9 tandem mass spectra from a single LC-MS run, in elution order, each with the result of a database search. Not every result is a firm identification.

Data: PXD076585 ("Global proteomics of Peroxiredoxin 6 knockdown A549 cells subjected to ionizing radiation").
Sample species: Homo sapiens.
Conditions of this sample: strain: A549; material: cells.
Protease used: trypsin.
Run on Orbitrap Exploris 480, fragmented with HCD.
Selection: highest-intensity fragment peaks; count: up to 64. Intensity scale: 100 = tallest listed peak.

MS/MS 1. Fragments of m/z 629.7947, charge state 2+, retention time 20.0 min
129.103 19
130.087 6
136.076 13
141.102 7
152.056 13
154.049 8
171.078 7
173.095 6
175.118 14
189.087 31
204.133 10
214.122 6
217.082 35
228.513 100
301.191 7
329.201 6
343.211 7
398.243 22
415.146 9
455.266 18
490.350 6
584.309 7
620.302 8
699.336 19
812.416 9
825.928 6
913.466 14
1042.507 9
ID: unknown

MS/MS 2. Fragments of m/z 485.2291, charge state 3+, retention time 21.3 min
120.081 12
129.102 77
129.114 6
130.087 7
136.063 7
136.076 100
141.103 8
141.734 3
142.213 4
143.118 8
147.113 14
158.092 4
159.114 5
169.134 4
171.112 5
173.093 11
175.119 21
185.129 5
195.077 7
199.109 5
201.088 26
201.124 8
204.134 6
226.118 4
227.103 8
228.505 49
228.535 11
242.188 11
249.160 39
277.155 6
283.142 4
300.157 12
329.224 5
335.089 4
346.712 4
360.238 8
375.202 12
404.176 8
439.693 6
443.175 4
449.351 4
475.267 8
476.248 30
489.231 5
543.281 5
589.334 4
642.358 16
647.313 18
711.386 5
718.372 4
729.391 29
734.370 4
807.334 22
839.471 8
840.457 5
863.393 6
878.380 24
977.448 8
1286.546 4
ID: YLAEVAC(cam)GDD(cam)RK
ID confidence: tentative, 50%
Fragment matches: y1-H2O 129.102, imm(R) 129.114, y1-NH3 130.087, imm(Y) 136.076, y1 147.113, a2 249.160, b2 277.155, internal-AEV 300.157, y6^2+ 404.176, y7^2+ 439.693, y3 475.267, y8^2+ 489.231, y5 647.313, y6 807.334, y7 878.380, y8 977.448

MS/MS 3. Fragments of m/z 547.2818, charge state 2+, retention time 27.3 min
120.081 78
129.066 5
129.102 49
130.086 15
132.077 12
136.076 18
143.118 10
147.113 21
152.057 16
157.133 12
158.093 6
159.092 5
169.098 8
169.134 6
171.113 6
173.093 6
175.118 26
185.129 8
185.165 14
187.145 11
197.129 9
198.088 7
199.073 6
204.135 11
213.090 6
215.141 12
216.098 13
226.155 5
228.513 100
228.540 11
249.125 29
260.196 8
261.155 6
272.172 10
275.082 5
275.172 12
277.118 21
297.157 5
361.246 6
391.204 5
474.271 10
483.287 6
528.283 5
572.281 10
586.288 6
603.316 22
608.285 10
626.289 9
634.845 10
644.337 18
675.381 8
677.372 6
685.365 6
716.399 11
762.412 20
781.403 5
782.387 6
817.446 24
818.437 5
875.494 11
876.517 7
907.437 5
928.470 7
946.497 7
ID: FETLQ(deam)AQAGK
ID confidence: fair, 80%
Lower-ranked matches: FETLQAQ(deam)AGK (speculative, 20%)
Fragment matches (top candidate): imm(F) 120.081, y1-H2O 129.102, y1-NH3 130.086, y1 147.113, y2 204.135, a2 249.125, y3 275.172, b2 277.118, y5 474.271, y6-NH3 586.288, y6 603.316, y7 716.399, y8 817.446, y9-H2O 928.470, y9 946.497

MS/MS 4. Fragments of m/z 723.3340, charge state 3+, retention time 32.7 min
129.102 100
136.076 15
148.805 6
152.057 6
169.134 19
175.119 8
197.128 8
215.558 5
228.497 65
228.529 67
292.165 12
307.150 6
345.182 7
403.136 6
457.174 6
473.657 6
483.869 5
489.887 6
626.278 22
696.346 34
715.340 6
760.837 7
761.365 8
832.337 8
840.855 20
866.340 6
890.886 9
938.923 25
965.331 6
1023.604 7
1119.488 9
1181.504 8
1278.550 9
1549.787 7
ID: YKPVC(cam)NQVEC(cam)H(cam)PYFNR
ID confidence: speculative, 25%
Lower-ranked matches: YKPVC(cam)NQVE(cam)C(cam)HPYFNR (speculative, 15%)
Fragment matches (top candidate): imm(Y) 136.076, y1 175.119, b2 292.165, internal-C(cam)NQ 403.136, y14^3+ 626.278, y5 696.346, y11^2+ 760.837, y12-NH3^2+ 832.337, y12^2+ 840.855, y14^2+ 938.923, b10 1278.550

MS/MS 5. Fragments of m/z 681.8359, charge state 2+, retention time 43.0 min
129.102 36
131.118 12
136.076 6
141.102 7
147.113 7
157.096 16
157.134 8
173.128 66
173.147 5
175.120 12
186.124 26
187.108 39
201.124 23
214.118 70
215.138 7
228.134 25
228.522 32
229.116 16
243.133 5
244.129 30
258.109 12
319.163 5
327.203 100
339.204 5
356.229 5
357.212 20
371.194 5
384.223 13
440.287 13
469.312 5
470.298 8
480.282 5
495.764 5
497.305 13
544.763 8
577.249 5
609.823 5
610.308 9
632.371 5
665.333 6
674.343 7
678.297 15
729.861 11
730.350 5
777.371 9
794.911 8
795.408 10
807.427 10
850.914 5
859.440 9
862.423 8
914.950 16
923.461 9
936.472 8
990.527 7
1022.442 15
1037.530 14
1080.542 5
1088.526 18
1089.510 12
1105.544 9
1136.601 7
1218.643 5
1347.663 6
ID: GVAINMVTEED(cam)K
ID confidence: speculative, 25%
Lower-ranked matches: GVAINMVTE(cam)EDK (speculative, 5%); GVAINMVTEE(cam)DK (speculative, 5%)
Fragment matches (top candidate): a2 129.102, y1 147.113, b2 157.096, b3 228.134, y2 319.163, y4 577.249, y5 678.297, y6 777.371, y8 1022.442

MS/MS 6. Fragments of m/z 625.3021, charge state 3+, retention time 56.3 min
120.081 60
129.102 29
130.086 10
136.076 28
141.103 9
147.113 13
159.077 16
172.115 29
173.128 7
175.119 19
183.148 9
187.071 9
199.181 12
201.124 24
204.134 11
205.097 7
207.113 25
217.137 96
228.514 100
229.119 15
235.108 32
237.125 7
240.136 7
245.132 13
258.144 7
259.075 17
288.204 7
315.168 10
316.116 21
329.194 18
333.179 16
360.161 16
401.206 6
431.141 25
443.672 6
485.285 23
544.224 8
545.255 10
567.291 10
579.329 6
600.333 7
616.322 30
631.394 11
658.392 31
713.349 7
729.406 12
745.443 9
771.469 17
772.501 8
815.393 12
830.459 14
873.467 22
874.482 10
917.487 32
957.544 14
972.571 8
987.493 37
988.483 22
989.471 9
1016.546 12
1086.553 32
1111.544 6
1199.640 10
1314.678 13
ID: MLDAEDIVNTARPDE(cam)K
ID confidence: fair, 75%
Fragment matches: y1-H2O 129.102, y1-NH3 130.086, y1 147.113, a2 217.137, b2 245.132, y2-H2O 315.168, internal-DAE 316.116, internal-TAR 329.194, y2 333.179, b3 360.161, internal-DAED 431.141, y4 545.255, y10^2+ 600.333, y12-H2O^2+ 713.349, y14^2+ 815.393, y8 987.493, y9 1086.553, y10 1199.640, y11 1314.678

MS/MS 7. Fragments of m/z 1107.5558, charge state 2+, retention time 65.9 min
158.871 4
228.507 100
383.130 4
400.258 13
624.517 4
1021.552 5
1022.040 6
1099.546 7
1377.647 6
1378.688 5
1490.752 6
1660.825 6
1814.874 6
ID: GDGPVQGIINFEQKESN(deam)GPVK
ID confidence: fair, 80%
Lower-ranked matches: GDGPVQGIIN(deam)FEQKESNGPVK (speculative, 5%)
Fragment matches (top candidate): y4 400.258, y19^2+ 1021.552, y10-NH3 1099.546, y12 1377.647, y13 1490.752, y15 1660.825, b17 1814.874

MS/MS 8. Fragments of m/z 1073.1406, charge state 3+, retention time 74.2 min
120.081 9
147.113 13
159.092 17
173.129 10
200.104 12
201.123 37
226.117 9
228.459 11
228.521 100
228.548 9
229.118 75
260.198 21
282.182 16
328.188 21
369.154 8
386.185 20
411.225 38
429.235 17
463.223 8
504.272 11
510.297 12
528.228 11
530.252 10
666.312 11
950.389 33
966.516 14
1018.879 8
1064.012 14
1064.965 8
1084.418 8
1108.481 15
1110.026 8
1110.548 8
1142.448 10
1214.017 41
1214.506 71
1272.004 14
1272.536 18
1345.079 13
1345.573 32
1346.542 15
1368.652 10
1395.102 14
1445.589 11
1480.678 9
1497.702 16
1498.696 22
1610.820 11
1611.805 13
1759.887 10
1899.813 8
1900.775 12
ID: VEVTVFDPDSLDPDRC(cam)ESC(cam)YGAEAEDIK isolated at M+1
ID confidence: speculative, 30%
Fragment matches: imm(F) 120.081, y1 147.113, a2 201.123, b2 229.118, y2 260.198, b3 328.188, b4-H2O 411.225, b4 429.235, internal-TVFD 463.223, y4 504.272, b5-H2O 510.297, y16^2+ 950.389, y21^2+ 1214.017, y23^2+ 1345.079, y23^2+ M+1 1345.573, y16 1899.813

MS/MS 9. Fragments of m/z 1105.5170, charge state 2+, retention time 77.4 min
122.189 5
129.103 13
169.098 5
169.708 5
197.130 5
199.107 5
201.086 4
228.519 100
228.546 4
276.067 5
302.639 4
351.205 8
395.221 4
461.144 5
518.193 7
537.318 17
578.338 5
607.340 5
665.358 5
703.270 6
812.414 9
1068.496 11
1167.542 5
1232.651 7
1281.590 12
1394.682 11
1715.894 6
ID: unknown